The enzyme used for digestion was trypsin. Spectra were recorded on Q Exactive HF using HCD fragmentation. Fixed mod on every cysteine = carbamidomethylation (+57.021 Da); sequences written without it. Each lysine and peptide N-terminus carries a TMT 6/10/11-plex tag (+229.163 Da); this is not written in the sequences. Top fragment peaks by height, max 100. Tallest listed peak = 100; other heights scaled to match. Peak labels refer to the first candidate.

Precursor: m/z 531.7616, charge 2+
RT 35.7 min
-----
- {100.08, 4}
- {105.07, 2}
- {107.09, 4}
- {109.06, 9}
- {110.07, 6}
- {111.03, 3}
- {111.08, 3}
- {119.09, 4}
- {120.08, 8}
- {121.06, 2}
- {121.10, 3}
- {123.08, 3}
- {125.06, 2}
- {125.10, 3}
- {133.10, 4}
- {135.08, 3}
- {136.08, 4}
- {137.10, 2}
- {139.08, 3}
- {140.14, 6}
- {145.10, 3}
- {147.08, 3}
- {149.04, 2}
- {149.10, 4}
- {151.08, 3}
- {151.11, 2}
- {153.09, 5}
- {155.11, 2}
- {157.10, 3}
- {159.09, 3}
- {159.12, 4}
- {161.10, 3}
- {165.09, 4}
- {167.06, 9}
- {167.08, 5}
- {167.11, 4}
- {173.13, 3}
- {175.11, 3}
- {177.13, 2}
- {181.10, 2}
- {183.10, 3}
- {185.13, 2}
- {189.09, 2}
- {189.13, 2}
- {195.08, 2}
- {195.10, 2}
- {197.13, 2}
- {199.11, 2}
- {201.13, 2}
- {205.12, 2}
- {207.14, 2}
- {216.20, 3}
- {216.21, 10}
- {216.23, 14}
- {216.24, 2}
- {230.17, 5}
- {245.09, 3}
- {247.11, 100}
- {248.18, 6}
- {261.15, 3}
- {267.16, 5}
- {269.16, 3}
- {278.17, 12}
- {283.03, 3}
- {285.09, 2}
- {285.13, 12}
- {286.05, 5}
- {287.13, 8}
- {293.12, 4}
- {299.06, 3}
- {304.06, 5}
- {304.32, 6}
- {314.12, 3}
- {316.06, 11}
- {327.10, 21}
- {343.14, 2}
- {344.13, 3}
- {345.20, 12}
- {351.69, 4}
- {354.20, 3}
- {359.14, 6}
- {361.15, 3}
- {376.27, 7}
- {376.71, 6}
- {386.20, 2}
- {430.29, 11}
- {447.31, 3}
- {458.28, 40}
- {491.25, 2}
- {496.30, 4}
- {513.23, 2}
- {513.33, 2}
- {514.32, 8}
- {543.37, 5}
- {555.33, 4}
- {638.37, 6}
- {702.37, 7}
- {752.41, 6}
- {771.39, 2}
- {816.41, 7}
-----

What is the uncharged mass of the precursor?
It comes to 1061.509 Da, via (m/z − 1.00728) × 2.

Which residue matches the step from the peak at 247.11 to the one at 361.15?
Gap 114.04: asparagine (N), residue mass 114.04.

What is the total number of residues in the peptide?
It has 7 residues.

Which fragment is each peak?
247.11 y2
361.15 y3
345.20 b1
458.28 b2
555.33 b3
702.37 b4
816.41 b5
343.14 y3-H2O
344.13 y3-NH3
638.37 b4-CH4SO
752.41 b5-CH4SO
430.29 a2
359.14 int. PM(ox)N
230.17 whole tag

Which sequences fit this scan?
1. DIPM(ox)NPM, 95%

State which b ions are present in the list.
b1, b2, b3, b4 and b5.

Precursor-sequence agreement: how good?
The mass error is -0.2 ppm, as the calculated m/z is 531.7617.

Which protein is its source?
Antithrombin-III (SERPINC1, P01008), residues 46 to 52.